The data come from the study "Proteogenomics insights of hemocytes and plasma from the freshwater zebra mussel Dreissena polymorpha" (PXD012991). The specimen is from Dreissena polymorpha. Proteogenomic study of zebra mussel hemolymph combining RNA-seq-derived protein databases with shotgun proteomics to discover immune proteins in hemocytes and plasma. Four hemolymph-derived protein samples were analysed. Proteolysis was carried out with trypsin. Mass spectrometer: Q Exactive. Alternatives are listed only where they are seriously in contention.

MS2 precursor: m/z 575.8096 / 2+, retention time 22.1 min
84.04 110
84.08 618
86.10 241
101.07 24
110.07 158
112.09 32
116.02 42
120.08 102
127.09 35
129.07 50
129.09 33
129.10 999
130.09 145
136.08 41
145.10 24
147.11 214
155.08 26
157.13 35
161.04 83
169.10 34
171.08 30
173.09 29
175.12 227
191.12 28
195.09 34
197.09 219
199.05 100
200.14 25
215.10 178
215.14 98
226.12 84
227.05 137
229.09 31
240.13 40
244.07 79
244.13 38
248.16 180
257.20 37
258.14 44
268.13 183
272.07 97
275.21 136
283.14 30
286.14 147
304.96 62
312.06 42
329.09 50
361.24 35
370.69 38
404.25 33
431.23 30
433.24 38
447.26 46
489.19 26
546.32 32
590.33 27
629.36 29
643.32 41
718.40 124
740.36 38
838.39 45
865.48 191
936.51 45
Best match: [Acetyl]-ATAFADKKEK
Conf.: 98%
Other candidates: -
PTMs: acetylation on the N-terminus
Elemental formula: C51H83N13O17
Calculated monoisotopic mass: 1149.6030 Da
Mass error: +1.4 ppm
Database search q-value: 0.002
Protein: Heat shock 70 kDa protein 12B (DPMN_104247, A0A9D4K2Y5)
Organism: Dreissena polymorpha
Neutral mass: 1149.605 Da
Ions assigned: 84.04 = imm. E-H2O, 84.08 = imm. K-NH3, 120.08 = imm. F, 129.10 = y(1)-H2O, 130.09 = y(1)-NH3, 147.11 = y(1), 197.09 = b(2)-H2O, 215.10 = b(2), 258.14 = a(3), 268.13 = b(3)-H2O, 286.14 = b(3), 404.25 = y(3), 433.24 = y(7)++, 629.36 = y(5)-H2O, 718.40 = y(6), 865.48 = y(7), 936.51 = y(8)